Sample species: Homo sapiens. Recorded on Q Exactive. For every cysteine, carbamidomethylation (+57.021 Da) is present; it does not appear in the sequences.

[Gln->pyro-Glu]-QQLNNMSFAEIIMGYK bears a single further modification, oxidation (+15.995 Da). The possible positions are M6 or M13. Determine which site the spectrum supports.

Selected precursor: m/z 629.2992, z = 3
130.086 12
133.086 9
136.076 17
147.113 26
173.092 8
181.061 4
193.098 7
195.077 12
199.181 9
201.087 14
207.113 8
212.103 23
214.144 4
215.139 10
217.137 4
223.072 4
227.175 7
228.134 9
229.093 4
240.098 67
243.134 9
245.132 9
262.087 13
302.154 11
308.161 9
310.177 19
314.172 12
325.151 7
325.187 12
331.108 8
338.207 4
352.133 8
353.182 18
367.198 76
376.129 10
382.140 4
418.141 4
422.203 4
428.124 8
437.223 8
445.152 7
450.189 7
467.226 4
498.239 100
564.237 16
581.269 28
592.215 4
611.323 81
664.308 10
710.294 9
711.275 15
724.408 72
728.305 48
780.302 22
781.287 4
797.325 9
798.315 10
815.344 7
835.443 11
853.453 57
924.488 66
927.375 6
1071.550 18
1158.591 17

The modified site is M6, giving [Gln->pyro-Glu]-QQLNNM[Oxidation]SFAEIIMGYK. Localization to M6 is in line with y4 at 498.239, y5 at 611.323 and y6 at 724.408; localization to M13 is not.

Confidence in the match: very high, 99%
Identified fragments:
* 498.239 = y4
* 611.323 = y5
* 367.198 = y3
* 724.408 = y6
* 240.098 = b2
* 924.488 = y8
* 853.453 = y7
* 728.305 = b6
* 581.269 = b5
* 147.113 = y1
* 212.103 = a2
* 310.177 = y2
* 353.182 = b3
* 1071.550 = y9
* 1158.591 = y10
* 136.076 = imm(Y)
* 564.237 = b5-NH3
* 711.275 = b6-NH3
* 201.087 = int AE
* 262.087 = int NM[Oxidation]
* 130.086 = y1-NH3
* 314.172 = int AEI
* 325.187 = a3
* 835.443 = y7-H2O
* 302.154 = int IMG
* 798.315 = b7-NH3
* 664.308 = b6-CH4SO
* 376.129 = int NNM[Oxidation]
* 215.139 = int EI-CO
* 797.325 = b7-H2O
* 710.294 = b6-H2O
* 228.134 = int LN
* 199.181 = int II-CO
* 245.132 = int IM
* 243.134 = int EI
* 173.092 = int AE-CO
* 352.133 = int MGY
* 227.175 = int II
* 815.344 = b7
* 229.093 = int NN
* 217.137 = int IM-CO
* 382.140 = int M[Oxidation]SF
* 467.226 = b4
* 223.072 = b2-NH3